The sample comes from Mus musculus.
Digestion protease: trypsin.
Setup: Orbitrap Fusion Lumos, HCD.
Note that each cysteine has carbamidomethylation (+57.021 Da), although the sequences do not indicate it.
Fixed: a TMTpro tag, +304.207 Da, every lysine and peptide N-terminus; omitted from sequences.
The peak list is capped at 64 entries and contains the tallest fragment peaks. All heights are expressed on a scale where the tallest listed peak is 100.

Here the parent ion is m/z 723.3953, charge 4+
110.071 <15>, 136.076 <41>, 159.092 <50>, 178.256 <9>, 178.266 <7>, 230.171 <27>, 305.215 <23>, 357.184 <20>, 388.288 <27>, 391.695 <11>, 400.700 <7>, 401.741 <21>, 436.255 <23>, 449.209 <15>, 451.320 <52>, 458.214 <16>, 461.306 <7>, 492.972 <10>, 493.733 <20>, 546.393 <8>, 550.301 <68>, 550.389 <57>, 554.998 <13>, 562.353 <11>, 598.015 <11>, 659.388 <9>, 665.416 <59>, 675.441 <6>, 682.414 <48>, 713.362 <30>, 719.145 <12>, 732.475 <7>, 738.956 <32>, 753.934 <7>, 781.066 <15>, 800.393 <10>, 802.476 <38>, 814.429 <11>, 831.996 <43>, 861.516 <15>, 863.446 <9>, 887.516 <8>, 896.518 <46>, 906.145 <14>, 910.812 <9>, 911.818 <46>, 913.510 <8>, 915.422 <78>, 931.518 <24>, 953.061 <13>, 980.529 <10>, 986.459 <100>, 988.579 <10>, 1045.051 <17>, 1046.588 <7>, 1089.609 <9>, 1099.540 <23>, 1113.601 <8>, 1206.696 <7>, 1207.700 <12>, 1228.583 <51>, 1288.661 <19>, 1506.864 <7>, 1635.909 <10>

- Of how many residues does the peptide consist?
  The peptide has 16 residues.

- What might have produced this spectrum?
  MNYSDAIEWLKEHDVK - high, 99%

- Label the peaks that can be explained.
  110.071 -> immonium H | 136.076 -> immonium Y | 159.092 -> immonium W | 305.215 -> intact tag | 401.741 -> y(4)^2 | 436.255 -> b(1) | 451.320 -> y(1) | 492.972 -> y(7)^3 | 546.393 -> internal-LK | 550.301 -> b(2) | 550.389 -> y(2) | 554.998 -> y(8)^3 | 562.353 -> internal-KE | 598.015 -> y(9)^3 | 659.388 -> y(11)^3 | 665.416 -> y(3) | 675.441 -> internal-LKE | 682.414 -> y(6)^2 | 713.362 -> b(3) | 719.145 -> prec-NH3^4 | 732.475 -> internal-WLK | 738.956 -> y(7)^2 | 781.066 -> b(14)^3 | 800.393 -> b(4) | 802.476 -> y(4) | 831.996 -> y(8)^2 | 861.516 -> internal-EWLK | 887.516 -> y(9)-H2O^2 | 896.518 -> y(9)^2 | 913.510 -> y(5)-H2O | 915.422 -> b(5) | 931.518 -> y(5) | 953.061 -> y(10)^2 | 980.529 -> b(11)^2 | 986.459 -> b(6) | 988.579 -> y(11)^2 | 1045.051 -> b(12)^2 | 1089.609 -> y(13)^2 | 1099.540 -> b(7) | 1228.583 -> b(8)

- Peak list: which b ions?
  b1, b2, b3, b4, b5, b6, b7, b8, b11, b12 and b14.

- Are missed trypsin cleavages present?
  1, on the C-terminal side of K11.

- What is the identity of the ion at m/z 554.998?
  m/z 554.998 is due to y(8)^3, that is, the last 8 residues (WLKEHDVK), charge 3+.